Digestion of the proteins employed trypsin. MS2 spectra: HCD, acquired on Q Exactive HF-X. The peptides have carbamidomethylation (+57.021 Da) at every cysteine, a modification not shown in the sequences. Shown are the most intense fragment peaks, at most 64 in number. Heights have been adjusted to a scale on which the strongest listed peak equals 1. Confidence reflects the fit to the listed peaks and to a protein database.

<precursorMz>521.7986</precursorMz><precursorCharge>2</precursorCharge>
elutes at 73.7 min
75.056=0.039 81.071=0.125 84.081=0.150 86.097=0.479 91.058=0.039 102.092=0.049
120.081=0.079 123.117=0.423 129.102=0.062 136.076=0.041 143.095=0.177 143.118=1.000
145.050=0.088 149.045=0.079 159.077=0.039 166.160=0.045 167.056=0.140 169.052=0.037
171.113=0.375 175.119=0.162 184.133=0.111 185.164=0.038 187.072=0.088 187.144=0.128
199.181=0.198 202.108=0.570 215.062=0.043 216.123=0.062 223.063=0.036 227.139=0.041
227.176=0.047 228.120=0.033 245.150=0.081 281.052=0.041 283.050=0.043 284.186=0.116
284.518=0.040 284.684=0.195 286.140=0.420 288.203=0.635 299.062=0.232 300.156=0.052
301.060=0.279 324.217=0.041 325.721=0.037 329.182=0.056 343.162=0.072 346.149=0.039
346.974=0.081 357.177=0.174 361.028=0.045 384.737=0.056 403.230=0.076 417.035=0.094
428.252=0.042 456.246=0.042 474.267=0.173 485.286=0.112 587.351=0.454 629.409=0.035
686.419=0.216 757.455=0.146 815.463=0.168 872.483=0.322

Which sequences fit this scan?
GIDAVLADLR (near certain)

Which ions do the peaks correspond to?
imm L/I	86.097
a2	143.118
internal-DA-CO	159.077
b2	171.113
y1	175.119
internal-DA	187.072
b3	286.140
y2	288.203
internal-IDA	300.156
a4	329.182
b4	357.177
y3	403.230
a5	428.252
b5	456.246
y4	474.267
y5	587.351
y6	686.419
y7	757.455
y8	872.483

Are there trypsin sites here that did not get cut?
No.

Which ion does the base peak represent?
At m/z 143.118: a2, corresponding to the first 2 residues (GI), charge 1+, minus CO.

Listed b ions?
b2, b3, b4 and b5.

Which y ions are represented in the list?
y1, y2, y3, y4, y5, y6, y7 and y8.